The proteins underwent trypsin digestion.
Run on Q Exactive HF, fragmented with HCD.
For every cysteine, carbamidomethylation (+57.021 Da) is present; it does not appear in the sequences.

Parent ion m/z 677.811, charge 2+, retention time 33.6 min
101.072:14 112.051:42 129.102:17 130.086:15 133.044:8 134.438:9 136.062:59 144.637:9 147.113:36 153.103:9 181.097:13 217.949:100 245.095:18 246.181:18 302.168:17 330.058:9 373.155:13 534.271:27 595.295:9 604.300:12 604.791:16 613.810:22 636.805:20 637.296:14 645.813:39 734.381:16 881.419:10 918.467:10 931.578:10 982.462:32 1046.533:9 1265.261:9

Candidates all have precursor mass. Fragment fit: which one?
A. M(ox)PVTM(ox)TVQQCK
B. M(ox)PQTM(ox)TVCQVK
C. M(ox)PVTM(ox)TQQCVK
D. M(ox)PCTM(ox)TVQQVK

Candidate B.

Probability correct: 99%
Interpreted peaks: 101.072 -> Imm-Q, 129.102 -> y1-H2O, 130.086 -> y1-NH3, 133.044 -> Imm-C(cam), 147.113 -> y1, 181.097 -> b2-CH4SO, 245.095 -> b2, 246.181 -> y2, 373.155 -> b3, 534.271 -> y4, 595.295 -> y10-H2O++, 604.300 -> y10++, 645.813 -> p-CH4SO++, 734.381 -> y6, 881.419 -> y7, 918.467 -> y8-CH4SO, 982.462 -> y8, 1046.533 -> y9-CH4SO